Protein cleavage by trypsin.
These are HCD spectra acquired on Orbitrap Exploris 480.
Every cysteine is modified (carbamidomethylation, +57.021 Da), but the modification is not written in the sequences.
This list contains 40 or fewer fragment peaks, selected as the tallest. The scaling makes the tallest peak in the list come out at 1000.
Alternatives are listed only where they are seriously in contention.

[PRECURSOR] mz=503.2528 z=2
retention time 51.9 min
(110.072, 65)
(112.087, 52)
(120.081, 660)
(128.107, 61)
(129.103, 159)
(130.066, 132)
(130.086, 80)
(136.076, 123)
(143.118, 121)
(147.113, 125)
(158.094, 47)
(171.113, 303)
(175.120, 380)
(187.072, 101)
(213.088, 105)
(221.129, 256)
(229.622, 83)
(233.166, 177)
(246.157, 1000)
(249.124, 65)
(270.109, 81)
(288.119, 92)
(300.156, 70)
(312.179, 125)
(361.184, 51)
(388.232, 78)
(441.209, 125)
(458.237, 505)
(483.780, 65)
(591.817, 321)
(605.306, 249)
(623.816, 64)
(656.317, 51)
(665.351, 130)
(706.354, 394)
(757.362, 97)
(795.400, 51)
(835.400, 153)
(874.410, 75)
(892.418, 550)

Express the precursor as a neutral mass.
The m/z less the proton mass (1.00728), all multiplied by 2, is 1004.491 Da.

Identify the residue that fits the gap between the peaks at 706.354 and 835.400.
The spacing comes out at 129.046. That corresponds to glutamate (E), residue mass 129.043.

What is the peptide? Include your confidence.
LGETFPDAR (0.99)

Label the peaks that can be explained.
ion	m/z
Imm-R-NH3	112.087
Imm-F	120.081
a2	143.118
y1-NH3	158.094
b2	171.113
y1	175.120
GE internal	187.072
PD internal	213.088
TF-CO internal	221.129
y4 2+	229.622
y2	246.157
TF internal	249.124
GET-H2O internal	270.109
GET internal	288.119
b3	300.156
y3	361.184
y4-NH3	441.209
y4	458.237
y5	605.306
y6	706.354
y7	835.400
y8-H2O	874.410
y8	892.418

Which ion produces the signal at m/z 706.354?
Identity of m/z 706.354: y6 - the last 6 residues (TFPDAR), charge 1+.

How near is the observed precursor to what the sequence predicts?
The expected m/z is 503.2536, making the error -1.7 ppm.

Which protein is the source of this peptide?
Karst (A0A8R2M7B4), residues 3385 to 3393; it is shared, with other genes numbering 2.